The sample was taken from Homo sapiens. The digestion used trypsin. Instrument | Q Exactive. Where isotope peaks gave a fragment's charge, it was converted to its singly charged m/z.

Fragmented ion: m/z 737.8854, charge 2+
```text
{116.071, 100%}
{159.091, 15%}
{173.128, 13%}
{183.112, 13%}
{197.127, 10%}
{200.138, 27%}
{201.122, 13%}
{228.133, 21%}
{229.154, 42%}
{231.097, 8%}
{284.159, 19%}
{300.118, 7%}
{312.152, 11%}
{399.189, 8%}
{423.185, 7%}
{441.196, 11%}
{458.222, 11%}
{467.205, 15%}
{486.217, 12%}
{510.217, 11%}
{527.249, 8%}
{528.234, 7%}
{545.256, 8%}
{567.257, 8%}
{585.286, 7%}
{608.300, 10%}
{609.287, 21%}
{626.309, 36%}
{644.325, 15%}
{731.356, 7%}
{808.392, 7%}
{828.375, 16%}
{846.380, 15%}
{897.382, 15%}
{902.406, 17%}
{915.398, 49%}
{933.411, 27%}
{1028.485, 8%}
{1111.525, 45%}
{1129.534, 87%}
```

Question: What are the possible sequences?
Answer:
* QVTESVSDSITVLP	99%

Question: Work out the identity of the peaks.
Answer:
y1	116.071
internal VT-28	173.128
internal VT-18	183.112
a2	200.138
internal VT	201.122
b2	228.133
y2	229.154
internal TE	231.097
b3-17	312.152
b4-17	441.196
b4	458.222
b5-18	527.249
b5-17	528.234
b5	545.256
b6-18	626.309
b6	644.325
b7	731.356
b8-18	828.375
b8	846.380
b9-18	915.398
b9	933.411
b10-18	1028.485
b11-18	1129.534